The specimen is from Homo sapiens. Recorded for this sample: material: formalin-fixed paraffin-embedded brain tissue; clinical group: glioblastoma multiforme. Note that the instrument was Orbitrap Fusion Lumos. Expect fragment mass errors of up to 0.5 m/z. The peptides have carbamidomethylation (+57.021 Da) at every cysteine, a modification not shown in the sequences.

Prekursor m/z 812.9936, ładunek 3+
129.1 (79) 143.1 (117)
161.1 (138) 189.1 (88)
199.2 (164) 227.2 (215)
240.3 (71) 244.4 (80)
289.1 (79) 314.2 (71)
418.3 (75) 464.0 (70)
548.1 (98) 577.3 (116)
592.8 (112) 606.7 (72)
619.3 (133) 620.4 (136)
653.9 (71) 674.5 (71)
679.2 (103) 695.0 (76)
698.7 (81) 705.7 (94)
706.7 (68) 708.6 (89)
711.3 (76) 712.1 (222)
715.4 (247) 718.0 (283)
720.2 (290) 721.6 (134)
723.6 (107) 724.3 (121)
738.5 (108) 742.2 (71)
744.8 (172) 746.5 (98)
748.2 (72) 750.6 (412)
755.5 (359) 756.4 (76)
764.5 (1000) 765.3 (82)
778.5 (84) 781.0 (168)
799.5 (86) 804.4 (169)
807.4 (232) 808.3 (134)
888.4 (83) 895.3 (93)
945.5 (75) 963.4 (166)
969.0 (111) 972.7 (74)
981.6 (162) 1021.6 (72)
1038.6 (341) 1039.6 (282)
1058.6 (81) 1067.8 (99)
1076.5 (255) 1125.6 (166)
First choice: STPESGDSDKES(+79.97)VGSSSTSNEGGR (55%); alternatively STPESGDS(+79.97)DKESVGSSSTSNEGGR (25%); alternatively STPES(+79.97)GDSDKESVGSSSTSNEGGR (10%)
The doubt is over which residue is modified.
Organism: Homo sapiens
Fragment ions (first sequence): 161.1: a2+, 189.1: b2+, 289.1: y3+, 418.3: y4+, 619.3: y6+, 674.5: b7+, 723.6: b15-H3PO4++, 750.6: y22+++, 807.4: y8+, 808.3: y8+ 13C, 981.6: y10+, 1021.6: y11-NH3+, 1038.6: y11+, 1039.6: y11+ 13C, 1076.5: y21++